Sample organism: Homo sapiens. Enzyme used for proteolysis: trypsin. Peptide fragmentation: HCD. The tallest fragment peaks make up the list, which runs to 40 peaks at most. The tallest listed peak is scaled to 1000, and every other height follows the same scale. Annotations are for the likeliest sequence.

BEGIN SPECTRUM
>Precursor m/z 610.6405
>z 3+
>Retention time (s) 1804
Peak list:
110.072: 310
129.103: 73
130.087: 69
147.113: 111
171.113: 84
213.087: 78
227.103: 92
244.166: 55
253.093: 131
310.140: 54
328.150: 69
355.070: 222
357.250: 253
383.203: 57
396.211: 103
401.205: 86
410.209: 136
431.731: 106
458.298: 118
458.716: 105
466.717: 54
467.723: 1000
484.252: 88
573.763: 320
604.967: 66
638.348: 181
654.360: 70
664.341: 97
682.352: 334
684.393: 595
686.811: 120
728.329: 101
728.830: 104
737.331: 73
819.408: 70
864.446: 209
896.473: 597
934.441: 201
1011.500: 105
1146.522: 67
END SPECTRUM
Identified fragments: 147.11: y1; 357.25: y3; 458.30: y4; 684.39: y6; 896.47: y8; 1011.50: y9; 383.20: b3; 484.25: b4; 682.35: b6; 819.41: b7; 410.21: b7²⁺; 934.44: b8; 467.72: b8²⁺; 1146.52: b10; 573.76: b10²⁺; 686.81: b12²⁺; 737.33: b13²⁺; 129.10: y1-H2O; 130.09: y1-NH3; 664.34: b6-H2O; 401.21: b7-H2O²⁺; 458.72: b8-H2O²⁺; 728.33: b13-H2O²⁺; 654.36: a6; 604.97: p-NH3³⁺; 213.09: DP internal; 227.10: PE internal; 253.09: HD internal; 310.14: PDP internal; 328.15: PET internal; 110.07: immonium H; 728.83: b13-H2O²⁺ iso1
Best match: RPETPTHDPDPETPLK - confident, 99%
Elemental formula: C79H124N22O28; Calculated monoisotopic mass: 1828.8955 Da; Precursor error: +2.3 ppm; Bond coverage: 9 of 15; Taxon: Homo sapiens; Order not shown by the fragments: R1-E3, P5-T6, P9-D10, P11-E12, P14-L15